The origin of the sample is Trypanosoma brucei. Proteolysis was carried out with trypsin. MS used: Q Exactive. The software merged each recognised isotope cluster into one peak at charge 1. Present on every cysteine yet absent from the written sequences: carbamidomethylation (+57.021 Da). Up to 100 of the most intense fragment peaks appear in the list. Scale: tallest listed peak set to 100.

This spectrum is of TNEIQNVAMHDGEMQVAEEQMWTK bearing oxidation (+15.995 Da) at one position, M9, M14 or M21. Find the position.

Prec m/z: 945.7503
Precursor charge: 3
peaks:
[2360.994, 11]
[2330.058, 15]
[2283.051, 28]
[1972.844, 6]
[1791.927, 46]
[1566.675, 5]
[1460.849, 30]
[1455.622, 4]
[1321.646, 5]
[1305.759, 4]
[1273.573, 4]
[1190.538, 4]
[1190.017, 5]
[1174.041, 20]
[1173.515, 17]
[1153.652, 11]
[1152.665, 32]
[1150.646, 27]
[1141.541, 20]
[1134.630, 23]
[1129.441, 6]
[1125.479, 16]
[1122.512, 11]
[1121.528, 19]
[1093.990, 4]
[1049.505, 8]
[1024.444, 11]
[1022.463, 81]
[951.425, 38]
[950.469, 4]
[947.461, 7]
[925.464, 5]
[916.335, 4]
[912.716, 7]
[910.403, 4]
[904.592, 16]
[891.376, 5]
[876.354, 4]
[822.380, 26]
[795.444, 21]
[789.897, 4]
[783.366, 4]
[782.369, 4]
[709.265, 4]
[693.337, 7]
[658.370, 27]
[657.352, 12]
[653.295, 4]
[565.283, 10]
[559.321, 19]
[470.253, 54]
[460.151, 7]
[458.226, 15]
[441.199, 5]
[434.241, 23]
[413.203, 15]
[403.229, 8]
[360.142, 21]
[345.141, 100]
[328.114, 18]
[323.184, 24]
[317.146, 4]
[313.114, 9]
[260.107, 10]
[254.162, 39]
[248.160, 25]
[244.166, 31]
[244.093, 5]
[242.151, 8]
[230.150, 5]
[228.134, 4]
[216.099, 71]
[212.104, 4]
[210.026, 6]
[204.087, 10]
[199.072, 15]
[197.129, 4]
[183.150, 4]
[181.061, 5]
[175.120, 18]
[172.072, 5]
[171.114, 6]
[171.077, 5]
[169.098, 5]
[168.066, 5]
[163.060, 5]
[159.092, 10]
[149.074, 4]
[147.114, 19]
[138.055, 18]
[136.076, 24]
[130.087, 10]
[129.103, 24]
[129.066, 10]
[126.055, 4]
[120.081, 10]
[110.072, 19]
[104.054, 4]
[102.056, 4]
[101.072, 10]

Evidence: b13 at 1455.622 and y13 at 1566.675. Fits M9. Does not fit M14. Take y6 at 822.380, y7 at 951.425 and y8 at 1022.463: this evidence fits M9 and not M21. The residue carrying it is M9: TNEIQNVAM[+15.9949]HDGEMQVAEEQMWTK.

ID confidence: probable
Fragment annotation: 147.114 y1 | 248.160 y2 | 434.241 y3 | 565.283 y4 | 693.337 y5 | 822.380 y6 | 951.425 y7 | 1022.463 y8 | 1121.528 y9 | 1566.675 y13 | 1125.479 y19++ | 216.099 b2 | 345.141 b3 | 458.226 b4 | 1455.622 b13 | 129.103 y1-H2O | 130.087 y1-NH3 | 230.150 y2-H2O | 1972.844 y17-CH4SO | 2360.994 y20-NH3 | 199.072 b2-NH3 | 328.114 b3-NH3 | 441.199 b4-NH3 | 782.369 b7-NH3 | 317.146 a3 | 101.072 immonium Q | 102.056 immonium E | 104.054 immonium M | 110.072 immonium H | 159.092 immonium W | 783.366 b7-NH3 iso1